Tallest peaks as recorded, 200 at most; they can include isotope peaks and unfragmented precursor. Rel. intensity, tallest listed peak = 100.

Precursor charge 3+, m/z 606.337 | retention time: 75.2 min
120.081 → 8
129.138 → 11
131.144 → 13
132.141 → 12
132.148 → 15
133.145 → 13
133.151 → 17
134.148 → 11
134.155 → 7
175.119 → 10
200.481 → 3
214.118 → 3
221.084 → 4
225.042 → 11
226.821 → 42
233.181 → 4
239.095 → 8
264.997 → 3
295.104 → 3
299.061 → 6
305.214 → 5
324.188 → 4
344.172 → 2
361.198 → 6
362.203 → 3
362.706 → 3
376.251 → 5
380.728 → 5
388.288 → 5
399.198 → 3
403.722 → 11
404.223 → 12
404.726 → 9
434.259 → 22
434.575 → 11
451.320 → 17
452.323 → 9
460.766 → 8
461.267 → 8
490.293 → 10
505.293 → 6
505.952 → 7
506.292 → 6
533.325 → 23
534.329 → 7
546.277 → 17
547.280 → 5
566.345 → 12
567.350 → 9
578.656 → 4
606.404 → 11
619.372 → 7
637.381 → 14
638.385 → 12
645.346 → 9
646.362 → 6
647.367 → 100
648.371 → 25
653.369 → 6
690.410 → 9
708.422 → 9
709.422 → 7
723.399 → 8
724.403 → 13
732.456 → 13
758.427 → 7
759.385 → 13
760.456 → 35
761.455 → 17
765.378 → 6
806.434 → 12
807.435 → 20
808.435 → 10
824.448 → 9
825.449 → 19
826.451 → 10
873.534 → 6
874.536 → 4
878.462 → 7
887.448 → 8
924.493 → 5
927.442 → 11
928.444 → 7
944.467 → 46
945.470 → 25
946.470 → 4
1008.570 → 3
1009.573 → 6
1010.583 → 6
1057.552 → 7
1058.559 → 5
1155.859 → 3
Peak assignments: 129.138 reporter, 131.144 reporter, 132.141 reporter, 132.148 reporter, 133.145 reporter, 133.151 reporter, 134.148 reporter, 134.155 reporter, 175.119 y1, 214.118 int(VN), 305.214 tag ion, 344.172 y2-NH3, 361.198 y2, 362.203 y2 M+1, 399.198 int(GQNV), 434.259 b1, 533.325 b2, 534.329 b2 M+1, 546.277 y4, 547.280 y4 M+1, 619.372 a3, 645.346 y5, 647.367 b3, 648.371 b3 M+1, 732.456 a4, 759.385 y6, 760.456 b4, 761.455 b4 M+1, 873.534 b5, 874.536 b5 M+1, 887.448 y7, 927.442 y8-NH3, 928.444 y8-NH3 M+1, 944.467 y8, 945.470 y8 M+1, 946.470 y8 M+2, 1057.552 y9, 1058.559 y9 M+1
Match: [+304.2071]-EVNLLGQNVNAWR
How sure: firm, 99%
Modifications: a TMTpro tag on the N-terminus | Calculated mass: 1815.9916 Da | Intensity explained: 54% | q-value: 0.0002 | Neutral mass: 1815.989 Da

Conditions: Digestion: trypsin. Instrument used: Orbitrap Fusion Lumos.